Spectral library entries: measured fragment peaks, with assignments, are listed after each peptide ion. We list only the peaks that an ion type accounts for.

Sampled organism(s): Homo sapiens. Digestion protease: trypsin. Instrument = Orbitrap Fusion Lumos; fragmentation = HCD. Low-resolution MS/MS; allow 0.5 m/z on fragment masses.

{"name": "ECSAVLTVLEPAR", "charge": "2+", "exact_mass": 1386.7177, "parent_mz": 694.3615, "mz": [175.11, 215.13, 229.14, 233.20, 302.09, 320.15, 343.30, 373.13, 374.22, 391.12, 462.26, 472.26, 490.33, 585.35, 586.39, 666.38, 684.46, 785.44, 786.49, 898.56, 899.52, 997.67, 998.65], "intensity": [22, 14, 8, 8, 12, 10, 41, 38, 11, 25, 12, 34, 17, 39, 9, 11, 32, 81, 24, 100, 39, 32, 13], "label": ["y(1)", "b(2)-H2O", "y(2)-NH3", "b(2)", "b(3)-H2O", "b(3)", "y(3)", "b(4)-H2O", "b(4)-H2O isotope", "b(4)", "a(5)", "y(4)", "b(5) or y(9)-H2O++", "y(5)", "y(5) isotope", "y(6)-H2O", "y(6)", "y(7)", "y(7) isotope", "y(8)", "y(8) isotope", "y(9)", "y(9) isotope"]}
Probability correct: 0.90

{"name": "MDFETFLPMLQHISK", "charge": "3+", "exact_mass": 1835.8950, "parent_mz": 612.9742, "mz": [219.10, 229.17, 234.16, 247.14, 347.20, 366.14, 394.10, 466.27, 477.39, 484.25, 495.20, 534.02, 594.32, 624.26, 725.43, 726.43, 753.32, 856.46, 857.47, 935.51, 953.56, 954.58, 1066.65, 1067.61, 1213.70, 1214.67, 1314.70, 1315.66], "intensity": [11, 6, 17, 28, 19, 9, 9, 11, 39, 13, 10, 8, 49, 6, 19, 7, 6, 13, 4, 5, 100, 55, 15, 7, 5, 4, 5, 4], "label": ["a(2)", "b(2)-H2O", "y(2)", "b(2)", "y(3)", "a(3)", "b(3)", "y(4)-H2O", "y(8)++", "y(4)", "a(4)", "y(9)++", "y(5)-H2O", "b(5)", "y(6)", "y(6) isotope", "b(6)-H2O", "y(7)", "y(7) isotope", "y(8)-H2O", "y(8)", "y(8) isotope", "y(9)", "y(9) isotope", "y(10)", "y(10) isotope", "y(11)", "y(11) isotope"]}
Probability correct: 0.99